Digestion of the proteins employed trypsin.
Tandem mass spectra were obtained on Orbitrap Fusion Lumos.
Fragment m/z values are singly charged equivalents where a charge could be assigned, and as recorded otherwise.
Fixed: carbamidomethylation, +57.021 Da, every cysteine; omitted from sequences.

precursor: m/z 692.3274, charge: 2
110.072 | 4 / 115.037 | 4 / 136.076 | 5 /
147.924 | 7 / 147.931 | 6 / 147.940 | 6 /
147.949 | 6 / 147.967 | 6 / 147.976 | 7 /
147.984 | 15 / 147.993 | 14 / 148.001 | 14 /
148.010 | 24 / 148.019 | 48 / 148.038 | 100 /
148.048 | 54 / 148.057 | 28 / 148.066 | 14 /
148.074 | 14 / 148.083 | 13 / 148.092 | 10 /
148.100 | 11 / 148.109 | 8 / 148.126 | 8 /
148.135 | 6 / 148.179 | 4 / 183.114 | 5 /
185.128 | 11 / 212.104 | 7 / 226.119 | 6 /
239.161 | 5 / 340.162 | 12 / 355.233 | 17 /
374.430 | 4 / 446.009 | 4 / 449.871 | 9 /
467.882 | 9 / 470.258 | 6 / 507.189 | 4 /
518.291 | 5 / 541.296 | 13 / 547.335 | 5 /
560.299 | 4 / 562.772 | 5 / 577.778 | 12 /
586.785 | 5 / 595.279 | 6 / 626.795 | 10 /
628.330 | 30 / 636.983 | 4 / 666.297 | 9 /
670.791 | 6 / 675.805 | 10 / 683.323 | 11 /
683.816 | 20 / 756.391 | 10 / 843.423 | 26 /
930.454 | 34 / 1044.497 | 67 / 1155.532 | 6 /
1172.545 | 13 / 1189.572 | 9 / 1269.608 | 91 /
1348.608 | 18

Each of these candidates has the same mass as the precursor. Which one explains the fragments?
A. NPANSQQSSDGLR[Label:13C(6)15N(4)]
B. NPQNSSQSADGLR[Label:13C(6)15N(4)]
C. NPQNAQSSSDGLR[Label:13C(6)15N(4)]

B, that is, NPQNSSQSADGLR[Label:13C(6)15N(4)]. Count of matched b and y ions: 7 for A, 14 for B and 10 for C.

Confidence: very strong
Ion assignments: {"y1": 185.128, "b2": 212.104, "int. PQ": 226.119, "b3": 340.162, "y3": 355.233, "y4": 470.258, "y5": 541.296, "y11-H2O^2": 577.778, "y11^2": 586.785, "y12-NH3^2": 626.795, "y6": 628.330, "precursor-H2O^2": 683.323, "precursor-NH3^2": 683.816, "y7": 756.391, "y8": 843.423, "y9": 930.454, "y10": 1044.497, "y11-NH3": 1155.532, "y11": 1172.545, "y12": 1269.608}